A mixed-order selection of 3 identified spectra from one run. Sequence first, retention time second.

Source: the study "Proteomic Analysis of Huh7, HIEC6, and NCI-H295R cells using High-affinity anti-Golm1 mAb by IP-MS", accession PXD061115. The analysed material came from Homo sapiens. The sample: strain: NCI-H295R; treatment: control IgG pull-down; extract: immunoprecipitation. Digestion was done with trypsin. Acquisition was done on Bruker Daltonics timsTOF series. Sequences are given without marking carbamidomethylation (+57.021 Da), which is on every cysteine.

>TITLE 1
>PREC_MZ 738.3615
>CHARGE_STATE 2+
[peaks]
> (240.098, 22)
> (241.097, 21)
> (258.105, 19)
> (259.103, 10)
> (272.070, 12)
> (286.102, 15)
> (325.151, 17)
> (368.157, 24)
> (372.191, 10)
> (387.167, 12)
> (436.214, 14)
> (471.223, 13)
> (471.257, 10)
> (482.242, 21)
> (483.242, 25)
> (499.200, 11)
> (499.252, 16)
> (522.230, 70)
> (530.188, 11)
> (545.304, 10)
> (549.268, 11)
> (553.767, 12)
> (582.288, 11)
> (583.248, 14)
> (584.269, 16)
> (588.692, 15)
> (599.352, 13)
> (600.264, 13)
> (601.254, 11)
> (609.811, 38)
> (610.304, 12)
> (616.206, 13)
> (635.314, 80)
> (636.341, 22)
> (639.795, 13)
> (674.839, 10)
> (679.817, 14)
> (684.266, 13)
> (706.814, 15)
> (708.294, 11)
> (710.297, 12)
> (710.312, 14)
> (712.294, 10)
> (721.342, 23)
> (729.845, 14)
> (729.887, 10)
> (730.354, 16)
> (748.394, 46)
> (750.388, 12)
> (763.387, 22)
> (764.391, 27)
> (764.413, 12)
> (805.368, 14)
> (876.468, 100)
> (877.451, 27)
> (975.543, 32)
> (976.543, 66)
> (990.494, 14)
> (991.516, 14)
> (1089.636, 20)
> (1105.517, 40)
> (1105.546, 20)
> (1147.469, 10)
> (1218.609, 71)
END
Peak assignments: [(240.098, "b(2)-H2O"), (258.105, "b(2)"), (522.230, "y(4)"), (600.264, "b(5)"), (609.811, "y(10)++"), (635.314, "y(5)"), (710.312, "b(6)-H2O"), (729.845, "precursor-NH3++"), (748.394, "y(6)"), (876.468, "y(7)"), (990.494, "y(8)"), (1105.517, "y(9)"), (1218.609, "y(10)")]
Peptide call: EQLN(+0.98)NQILCQSK (confidence 0.90); EQLNN(+0.98)QILCQSK (confidence 0.05)
Localization is not certain.
RT: 18.0 min

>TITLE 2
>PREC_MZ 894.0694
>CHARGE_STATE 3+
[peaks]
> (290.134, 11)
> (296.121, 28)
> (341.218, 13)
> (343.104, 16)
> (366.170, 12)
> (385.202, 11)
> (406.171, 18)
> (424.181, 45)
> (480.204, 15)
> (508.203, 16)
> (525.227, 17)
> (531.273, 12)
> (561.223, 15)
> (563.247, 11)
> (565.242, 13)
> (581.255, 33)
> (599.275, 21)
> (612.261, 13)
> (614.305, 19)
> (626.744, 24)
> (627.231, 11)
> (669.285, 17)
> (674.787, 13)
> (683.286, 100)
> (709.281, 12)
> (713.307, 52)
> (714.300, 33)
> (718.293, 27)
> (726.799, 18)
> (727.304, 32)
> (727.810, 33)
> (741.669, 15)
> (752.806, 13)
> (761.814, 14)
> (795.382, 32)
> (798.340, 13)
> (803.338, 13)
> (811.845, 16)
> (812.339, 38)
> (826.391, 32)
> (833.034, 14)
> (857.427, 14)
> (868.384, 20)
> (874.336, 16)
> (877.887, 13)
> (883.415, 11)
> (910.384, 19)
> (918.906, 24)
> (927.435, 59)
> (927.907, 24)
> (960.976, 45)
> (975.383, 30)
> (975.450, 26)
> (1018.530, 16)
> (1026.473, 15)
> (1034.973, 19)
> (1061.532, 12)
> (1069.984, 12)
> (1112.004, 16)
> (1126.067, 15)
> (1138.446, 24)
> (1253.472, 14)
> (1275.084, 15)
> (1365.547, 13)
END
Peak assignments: [(290.134, "internal TST"), (296.121, "y(2)"), (406.171, "y(3)-H2O"), (424.181, "y(3)"), (480.204, "internal STQY"), (508.203, "y(4)-NH3"), (525.227, "y(4)"), (599.275, "b(6)"), (612.261, "y(5)"), (713.307, "y(6)"), (714.300, "b(7)"), (826.391, "y(7)"), (874.336, "b(8)"), (927.435, "y(8)"), (975.383, "b(9)"), (1138.446, "b(10)")]
Peptide call: TPQNSADCTYNLSSTLTLTSTQYN (confidence 0.99)
RT: 27.2 min

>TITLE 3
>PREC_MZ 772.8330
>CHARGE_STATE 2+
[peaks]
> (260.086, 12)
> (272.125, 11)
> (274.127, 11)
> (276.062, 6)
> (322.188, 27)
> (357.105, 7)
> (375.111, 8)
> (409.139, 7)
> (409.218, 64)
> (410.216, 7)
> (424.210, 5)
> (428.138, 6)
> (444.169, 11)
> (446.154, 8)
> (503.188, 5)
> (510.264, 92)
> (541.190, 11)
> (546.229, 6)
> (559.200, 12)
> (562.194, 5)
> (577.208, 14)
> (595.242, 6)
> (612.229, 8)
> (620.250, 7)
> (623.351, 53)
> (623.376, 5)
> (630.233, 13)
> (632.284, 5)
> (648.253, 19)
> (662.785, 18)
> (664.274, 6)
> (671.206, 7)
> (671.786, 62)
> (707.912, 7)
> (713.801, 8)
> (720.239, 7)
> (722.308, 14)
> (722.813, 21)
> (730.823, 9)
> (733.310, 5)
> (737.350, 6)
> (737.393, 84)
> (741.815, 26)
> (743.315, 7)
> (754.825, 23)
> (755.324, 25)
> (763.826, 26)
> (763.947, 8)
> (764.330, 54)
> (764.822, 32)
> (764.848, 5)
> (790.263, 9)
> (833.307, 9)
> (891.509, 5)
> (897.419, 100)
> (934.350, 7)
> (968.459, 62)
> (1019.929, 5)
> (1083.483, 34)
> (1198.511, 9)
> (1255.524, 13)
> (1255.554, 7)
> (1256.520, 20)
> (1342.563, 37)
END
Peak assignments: [(260.086, "internal SGD"), (272.125, "b(3)-H2O"), (322.188, "y(2)"), (375.111, "internal SGDD"), (409.218, "y(3)"), (444.169, "b(5)-H2O"), (510.264, "y(4)"), (559.200, "b(6)-H2O"), (577.208, "b(6)"), (620.250, "a(7)"), (623.351, "y(5)"), (630.233, "b(7)-H2O"), (648.253, "b(7)"), (662.785, "y(12)-H2O++"), (671.786, "y(12)++"), (713.801, "y(13)-NH3++"), (722.308, "y(13)++"), (722.813, "y(13)++ M+1"), (737.393, "y(6)"), (763.826, "precursor-H2O++"), (764.330, "precursor-NH3++"), (790.263, "b(8)-H2O"), (897.419, "y(7)"), (968.459, "y(8)"), (1083.483, "y(9)"), (1198.511, "y(10)"), (1255.524, "y(11)"), (1342.563, "y(12)")]
Peptide call: TTSGDDACNLTSFR (confidence 0.99)
RT: 18.4 min